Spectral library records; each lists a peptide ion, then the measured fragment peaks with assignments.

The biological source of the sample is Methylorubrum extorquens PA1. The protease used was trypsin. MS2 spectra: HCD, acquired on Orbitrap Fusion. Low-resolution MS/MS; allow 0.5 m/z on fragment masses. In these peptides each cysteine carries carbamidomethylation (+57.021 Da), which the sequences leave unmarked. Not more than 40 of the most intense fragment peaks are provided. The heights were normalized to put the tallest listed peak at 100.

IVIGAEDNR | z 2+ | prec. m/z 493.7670
129.18	16	?
133.04	4	?
136.14	15	?
147.15	4	?
171.14	10	?
175.11	8	y1
183.13	4	?
185.20	100	a2
186.12	5	?
189.14	12	?
201.01	17	?
213.11	74	b2
214.15	8	?
217.06	10	?
242.11	4	?
272.09	6	y2-NH3
289.08	30	y2
303.85	7	?
326.26	4	b3
357.11	3	?
381.16	3	?
382.09	3	?
385.47	3	?
387.61	14	y7 2+
400.36	6	?
404.10	11	y3
533.37	9	y4
541.67	4	?
604.35	18	y5
606.35	14	?
607.50	4	?
647.96	4	?
661.33	82	y6
662.37	15	y6 iso1
769.37	6	?
770.50	4	?
774.45	90	y7
775.39	19	y7 iso1
776.32	6	?
873.49	6	y8
Est. probability: 0.99

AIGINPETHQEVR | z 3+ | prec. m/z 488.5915
143.19	28	?
157.08	84	y1-H2O or a2
171.16	11	?
175.14	6	y1
185.16	20	b2
187.18	26	?
215.14	17	?
227.13	5	?
242.12	8	b3
272.15	59	?
274.09	17	y2
285.10	10	?
334.50	7	?
359.21	6	?
440.85	8	y7-H2O 2+
449.62	6	y7 2+
468.44	7	?
480.44	11	?
498.34	100	y8 2+
519.21	11	?
531.36	13	y4
538.29	8	?
539.04	5	?
546.56	9	?
547.50	6	?
555.41	48	y9 2+
617.48	15	?
631.79	10	?
640.52	35	y11 2+
648.27	14	?
649.34	5	?
668.38	21	y5
761.54	19	?
762.47	10	?
769.47	26	y6
770.45	9	y6 iso1
898.54	8	y7
995.56	29	y8
996.58	13	y8 iso1
1109.65	6	y9
Est. probability: 0.99

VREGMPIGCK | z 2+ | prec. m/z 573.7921
129.12	21	y1-H2O
130.14	20	?
147.13	24	y1
239.10	15	b2-NH3
256.15	17	b2
272.10	10	?
307.14	17	y2
335.64	13	?
364.13	79	y3
378.33	8	?
428.13	17	?
429.42	8	?
442.32	14	b4
446.15	11	y8 2+
459.77	11	?
477.34	8	y4
487.01	11	?
497.34	12	?
513.52	11	?
519.33	13	?
524.30	9	y9 2+
528.37	10	?
545.29	100	a5
546.33	43	?
555.22	10	b5-H2O
556.42	22	b5-NH3 or y5-H2O
565.29	19	?
594.58	12	?
595.41	9	?
724.30	8	?
755.51	28	?
762.85	10	?
783.54	37	b7
784.52	12	b7 iso1
796.36	10	?
840.52	19	b8
841.45	16	?
891.55	12	y8
1000.59	11	b9
1018.66	10	?
Est. probability: 0.99

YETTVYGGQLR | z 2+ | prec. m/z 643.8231
129.11	7	?
136.21	44	?
147.15	6	?
175.08	12	y1
185.12	7	?
212.28	6	?
225.14	7	?
264.98	43	a2
284.13	7	?
293.10	51	b2
294.23	6	?
374.87	8	?
376.17	8	b3-H2O
382.49	5	?
391.28	6	?
394.12	10	b3
420.95	7	?
445.90	12	?
459.00	13	?
466.96	6	?
473.24	10	y4
477.22	22	b4-H2O
478.05	6	b4-H2O iso1
480.07	6	?
530.27	51	y5
531.39	12	y5 iso1
558.32	7	?
582.98	6	?
616.52	10	?
635.30	7	?
638.52	8	?
693.46	100	y6
694.37	30	y6 iso1
695.45	9	?
792.57	27	y7
793.59	11	y7 iso1
893.62	15	y8
894.67	10	y8 iso1
994.63	22	y9
995.61	16	y9 iso1
Est. probability: 0.99

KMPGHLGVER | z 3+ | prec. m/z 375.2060
110.24	29	imm(H)
129.18	72	?
130.17	5	?
155.06	6	?
167.10	23	?
175.12	22	y1
195.20	8	?
215.22	19	?
223.10	6	?
225.02	6	?
244.19	7	?
251.18	7	?
253.71	21	?
262.23	9	?
263.96	6	?
267.75	7	?
287.16	10	y5 2+ or y2-NH3
292.13	25	?
336.00	6	?
355.61	29	y6 2+
356.23	19	?
366.59	10	?
367.21	6	?
384.34	15	y7 2+
403.19	9	y3
405.23	5	?
423.51	8	?
432.90	57	y8 2+
460.26	100	y4
461.15	29	y4 iso1
462.14	7	?
489.31	7	y9-H2O 2+
498.63	7	?
534.32	6	b5-NH3
551.20	8	b5
573.37	67	y5
574.32	19	y5 iso1
710.49	9	y6
767.47	16	y7
864.49	6	y8
Est. probability: 0.99

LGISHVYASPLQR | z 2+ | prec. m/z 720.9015
129.19	12	?
175.09	22	y1
225.19	12	?
258.06	13	?
369.17	11	?
480.29	13	a5
508.22	18	b5
513.30	15	y4
535.43	10	?
536.24	14	?
551.55	12	?
558.36	11	?
560.49	17	?
569.63	100	b11 2+
570.58	18	?
579.59	20	y10 2+
580.51	11	?
600.38	12	y5
607.39	19	b6
608.52	12	?
628.57	15	?
634.76	12	?
635.60	16	?
668.35	27	?
669.48	13	?
671.46	14	y6
678.36	12	?
710.54	15	?
712.61	13	?
778.67	13	?
781.57	13	?
834.52	39	y7
835.41	26	y7 iso1
836.16	11	?
886.61	12	?
933.59	21	y8
934.55	17	?
973.50	25	?
1137.71	10	?
1138.75	19	b11
Est. probability: 0.99